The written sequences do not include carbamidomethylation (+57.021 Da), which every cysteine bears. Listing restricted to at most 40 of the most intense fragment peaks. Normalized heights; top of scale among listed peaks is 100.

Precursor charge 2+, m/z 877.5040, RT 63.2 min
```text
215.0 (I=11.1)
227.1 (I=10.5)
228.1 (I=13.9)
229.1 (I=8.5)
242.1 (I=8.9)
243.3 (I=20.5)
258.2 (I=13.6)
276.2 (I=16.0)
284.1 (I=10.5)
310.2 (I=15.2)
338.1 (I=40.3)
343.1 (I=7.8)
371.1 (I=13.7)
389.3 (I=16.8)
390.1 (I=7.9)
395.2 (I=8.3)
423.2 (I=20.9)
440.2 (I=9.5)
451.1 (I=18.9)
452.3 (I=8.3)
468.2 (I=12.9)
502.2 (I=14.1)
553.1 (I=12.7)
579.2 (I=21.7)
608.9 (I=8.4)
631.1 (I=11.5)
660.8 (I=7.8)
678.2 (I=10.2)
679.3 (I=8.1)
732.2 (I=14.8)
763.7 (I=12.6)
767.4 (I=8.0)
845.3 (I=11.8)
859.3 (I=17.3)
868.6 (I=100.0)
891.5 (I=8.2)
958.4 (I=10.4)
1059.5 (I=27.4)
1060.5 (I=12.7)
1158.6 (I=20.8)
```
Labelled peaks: 276.2 y2, 389.3 y3, 502.2 y4, 631.1 y5, 732.2 y6, 845.3 y7, 423.2 y7 2+, 958.4 y8, 1059.5 y9, 1158.6 y10, 468.2 b4, 258.2 y2-H2O, 371.1 y3-H2O, 338.1 b3-NH3, 451.1 b4-NH3, 579.2 b5-NH3, 678.2 b6-NH3, 891.5 b8-H2O, 440.2 a4, 868.6 prec-H2O 2+, 1060.5 y9 iso1
Proposed sequence: QPELQVTLLTEIIEK (0.99)
Modifications: none
Formula: C79H136N18O26
Calculated mass: 1752.9873 Da
Explained intensity: 67%
Backbone bonds with an ion: 10 of 14
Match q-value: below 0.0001
Source protein: Nucleoid occlusion protein (noc, P37524)
Location: 196-210
Measured neutral mass: 1752.993 Da
Residues the ladder does not order: Q1-L4, E14-K15

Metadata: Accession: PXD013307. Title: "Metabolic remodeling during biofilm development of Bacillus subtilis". Derived from Bacillus subtilis subsp. subtilis NCIB 3610 = ATCC 6051 = DSM 10. The sample: strain: NCIB 3610; material: pellicle biofilm cells; time: 28 h. Digestion was done with trypsin. Ions fragmented via HCD. Fragments were measured at unit resolution, so match them within 0.5 m/z.